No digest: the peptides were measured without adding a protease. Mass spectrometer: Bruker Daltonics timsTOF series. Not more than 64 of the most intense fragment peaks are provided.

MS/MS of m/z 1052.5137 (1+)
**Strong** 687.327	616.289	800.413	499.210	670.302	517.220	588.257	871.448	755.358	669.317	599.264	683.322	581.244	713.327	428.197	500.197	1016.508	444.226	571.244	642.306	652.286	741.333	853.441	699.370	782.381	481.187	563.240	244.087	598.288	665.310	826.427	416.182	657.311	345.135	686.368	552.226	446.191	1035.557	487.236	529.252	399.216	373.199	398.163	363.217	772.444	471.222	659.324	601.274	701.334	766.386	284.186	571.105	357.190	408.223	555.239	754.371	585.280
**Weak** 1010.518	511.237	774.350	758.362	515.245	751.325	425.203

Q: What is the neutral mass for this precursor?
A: 1051.506 Da, obtained as 1 × (m/z − 1.00728).

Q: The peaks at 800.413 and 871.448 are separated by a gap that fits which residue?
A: The gap equals 71.035 and corresponds to alanine (A), which has a residue mass of 71.037.

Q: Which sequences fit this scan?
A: NETTAVALAY
Probability correct: 0.99
Alternative assignments: none in contention

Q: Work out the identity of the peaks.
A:
b2	244.087
b3	345.135
b4	446.191
b5-H2O	499.210
b5-NH3	500.197
b5	517.220
b6-H2O	598.288
b6-NH3	599.264
b6	616.289
a7	659.324
b7-H2O	669.317
b7-NH3	670.302
b7	687.327
b8-H2O	782.381
b8	800.413
b9-H2O	853.441
b9	871.448

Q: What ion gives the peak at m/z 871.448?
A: m/z 871.448 is due to b9, that is, the first 9 residues (NETTAVALA), charge 1+.